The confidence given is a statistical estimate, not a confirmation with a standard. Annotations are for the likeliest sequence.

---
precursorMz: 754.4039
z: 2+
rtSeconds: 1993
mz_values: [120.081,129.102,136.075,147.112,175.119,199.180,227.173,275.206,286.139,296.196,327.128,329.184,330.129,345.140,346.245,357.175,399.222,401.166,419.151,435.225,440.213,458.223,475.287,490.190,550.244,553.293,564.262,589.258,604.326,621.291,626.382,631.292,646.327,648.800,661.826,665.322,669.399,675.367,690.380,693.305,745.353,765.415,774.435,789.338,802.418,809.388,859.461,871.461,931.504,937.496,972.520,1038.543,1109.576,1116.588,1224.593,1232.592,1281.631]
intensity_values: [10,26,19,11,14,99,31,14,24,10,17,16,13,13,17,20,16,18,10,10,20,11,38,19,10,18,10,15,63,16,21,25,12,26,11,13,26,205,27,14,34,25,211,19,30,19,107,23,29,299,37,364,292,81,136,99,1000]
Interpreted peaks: y1+ +K = 147.112, y2+ +K = 275.206, y3+ +A = 346.245, y4+ +E = 475.287, y5+ +E = 604.326, y6+ +A = 675.367, y7+ +V = 774.435, y8+ +Y = 937.496, y9+ +T = 1038.543, y10+ +A = 1109.576, y11+ +D = 1224.593, y12+ +G = 1281.631, b2+ +LL = 227.173, b4+ +GD = 399.222, y1-H2O+ = 129.102, b6-H2O+ = 553.293, a2+ = 199.180, internal LGD = 286.139, internal AEE = 330.129, internal GDAT = 345.140, internal LGDA = 357.175, internal AEEA = 401.166, internal ATYV = 435.225, internal EEAK = 458.223, Y immonium = 136.075
Match: LLGDATYVAEEAKK [high]
Modified residues: none | Calculated monoisotopic mass: 1506.7930 Da | Precursor mass error: +0.2 ppm | Matched intensity: 78% | Bonds covered: 12 of 13 | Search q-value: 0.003 | Protein match: Phosphate acetyltransferase (PPAR00522_LOCUS16379, A0A7S0VCB8) | Cleavage: one end was not made by the enzyme

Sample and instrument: Sample: Polytomella sp. SAG 198.80. Sample details: strain: SAG 198.80; material: cells; medium: HBP medium with butyrate (1 gC/L); time: exponential growth phase. Protein digestion was performed with trypsin. Instrument for these spectra: Q Exactive HF.